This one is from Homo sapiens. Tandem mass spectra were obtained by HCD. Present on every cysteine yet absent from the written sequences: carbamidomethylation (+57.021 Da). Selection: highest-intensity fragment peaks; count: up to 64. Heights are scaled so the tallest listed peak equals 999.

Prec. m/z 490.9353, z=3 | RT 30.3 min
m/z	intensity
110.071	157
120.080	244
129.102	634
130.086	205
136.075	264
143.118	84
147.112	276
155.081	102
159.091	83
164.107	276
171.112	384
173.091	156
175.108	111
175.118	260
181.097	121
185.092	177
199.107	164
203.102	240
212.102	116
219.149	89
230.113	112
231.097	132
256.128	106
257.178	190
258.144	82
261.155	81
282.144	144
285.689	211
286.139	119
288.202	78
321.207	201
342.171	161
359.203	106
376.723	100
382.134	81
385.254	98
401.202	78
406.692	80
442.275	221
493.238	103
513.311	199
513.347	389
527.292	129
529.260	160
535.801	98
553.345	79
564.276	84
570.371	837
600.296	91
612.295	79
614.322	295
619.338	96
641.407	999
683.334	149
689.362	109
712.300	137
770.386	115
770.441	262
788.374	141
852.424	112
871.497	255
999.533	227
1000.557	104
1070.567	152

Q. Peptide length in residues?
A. Length: 15 residues.

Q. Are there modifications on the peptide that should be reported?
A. No, nothing to report.

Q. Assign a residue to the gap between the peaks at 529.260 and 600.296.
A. Taking the difference yields 71.036, in agreement with alanine (A), residue mass 71.037.

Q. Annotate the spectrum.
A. y1-H2O at 129.102; y1-NH3 at 130.086; y1 at 147.112; internal GP at 155.081; a2 at 171.112; internal TA at 173.091; internal TT-CO at 175.108; b2-H2O at 181.097; internal TT-H2O at 185.092; b2 at 199.107; internal TT at 203.102; internal TAG-H2O at 212.102; internal TAG at 230.113; internal TE at 231.097; y4++ at 257.178; b3-H2O at 282.144; y5++ at 285.689; y6++ at 321.207; y7-H2O++ at 376.723; b4 at 401.202; y4 at 513.347; y11-NH3++ at 527.292; b6 at 529.260; y11++ at 535.801; y5-NH3 at 553.345; y5 at 570.371; b7 at 600.296; y6 at 641.407; b8-H2O at 683.334; y8 at 871.497

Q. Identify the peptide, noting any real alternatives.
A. PTTTAGATEAGPLRK (high, 99%)

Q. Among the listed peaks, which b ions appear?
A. b2, b4, b6 and b7.